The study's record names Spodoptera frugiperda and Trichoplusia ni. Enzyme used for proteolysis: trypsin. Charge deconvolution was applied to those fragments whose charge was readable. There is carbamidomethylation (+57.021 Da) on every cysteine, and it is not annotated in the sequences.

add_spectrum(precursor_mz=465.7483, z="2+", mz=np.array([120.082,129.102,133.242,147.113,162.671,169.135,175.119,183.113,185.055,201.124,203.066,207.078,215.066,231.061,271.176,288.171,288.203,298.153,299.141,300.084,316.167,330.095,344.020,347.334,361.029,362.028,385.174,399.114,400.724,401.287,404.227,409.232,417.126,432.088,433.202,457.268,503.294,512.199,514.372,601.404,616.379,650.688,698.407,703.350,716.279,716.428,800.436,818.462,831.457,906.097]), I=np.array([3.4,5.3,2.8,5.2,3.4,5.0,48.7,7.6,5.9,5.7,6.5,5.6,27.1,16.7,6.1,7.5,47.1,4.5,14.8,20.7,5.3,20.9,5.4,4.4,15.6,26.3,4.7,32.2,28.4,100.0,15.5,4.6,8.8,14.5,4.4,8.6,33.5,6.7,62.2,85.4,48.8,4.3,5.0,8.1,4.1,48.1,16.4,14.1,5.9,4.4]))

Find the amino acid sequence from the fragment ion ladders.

With a charge of 2+, the precursor at m/z 465.7483 amounts to 929.482 Da as a neutral molecule.

y ions in order from the C-terminus, measured from water plus a proton (19.018):
y1 175.119: +156.101 = R
y2 288.203: +113.084 = L/I
y3 401.287: +113.084 = L/I
y4 514.372: +113.085 = L/I
y5 601.404: +87.032 = S
y6 716.428: +115.024 = D
y7 831.457: +115.029 = D
Delta mass, final y ion to intact peptide (MH+): 99.03 = G with the terminal +42.01

b series, N-terminal residue first, counted from a proton (1.007):
b ion 215.066: +214.059 = a stretch of undetermined residues
b ion 330.095: +115.029 = D
b ion 417.126: +87.031 = S

The peptide comes out as (ac)-GDDSLILR, calculated mass 929.482 Da. The mass differences alone cannot distinguish L from I.

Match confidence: 99%
Peak identities: 175.119: y1+, 183.113: int(SL-H2O), 185.055: int(DS-H2O), 201.124: int(SL), 203.066: int(DS), 215.066: b2+, 231.061: int(DD), 271.176: y2-NH3+, 288.203: y2+, 330.095: b3+, 399.114: b4-H2O+, 401.287: y3+, 417.126: b4+, 512.199: b5-H2O+, 514.372: y4+, 601.404: y5+, 716.428: y6+, 831.457: y7+